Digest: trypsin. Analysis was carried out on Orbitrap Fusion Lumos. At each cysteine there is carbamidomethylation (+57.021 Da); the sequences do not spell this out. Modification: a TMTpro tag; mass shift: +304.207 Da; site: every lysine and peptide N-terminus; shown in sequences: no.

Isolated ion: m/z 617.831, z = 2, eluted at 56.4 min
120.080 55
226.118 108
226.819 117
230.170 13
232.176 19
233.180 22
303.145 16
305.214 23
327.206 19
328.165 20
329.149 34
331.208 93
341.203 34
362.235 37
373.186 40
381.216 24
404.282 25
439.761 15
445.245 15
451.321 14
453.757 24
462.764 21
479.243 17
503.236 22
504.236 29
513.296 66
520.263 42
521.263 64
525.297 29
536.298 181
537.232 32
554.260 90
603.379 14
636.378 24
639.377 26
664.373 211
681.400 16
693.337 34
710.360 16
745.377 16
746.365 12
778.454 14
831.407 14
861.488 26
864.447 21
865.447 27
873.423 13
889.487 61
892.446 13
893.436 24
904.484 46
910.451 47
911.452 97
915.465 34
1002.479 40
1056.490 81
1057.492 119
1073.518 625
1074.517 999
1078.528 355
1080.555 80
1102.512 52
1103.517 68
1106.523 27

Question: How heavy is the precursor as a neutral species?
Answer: The expression (m/z − 1.00728) × 2 evaluates to 1233.647 Da.

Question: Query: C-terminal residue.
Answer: Y, tyrosine.

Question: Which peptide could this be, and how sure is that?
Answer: GYRPQFY [probable]

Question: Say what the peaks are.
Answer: imm F = 120.080, whole tag = 305.214, y2 = 329.149, b1 = 362.235, b4-NH3++ = 381.216, b5-NH3++ = 445.245, b5++ = 453.757, b2 = 525.297, y4-NH3 = 537.232, y4 = 554.260, b3-NH3 = 664.373, b3 = 681.400, y5-NH3 = 693.337, y5 = 710.360, b4 = 778.454, y6 = 873.423, b5-NH3 = 889.487

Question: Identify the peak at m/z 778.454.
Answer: The ion b4 gives the peak at m/z 778.454; it corresponds to the first 4 residues (GYRP), charge 1+.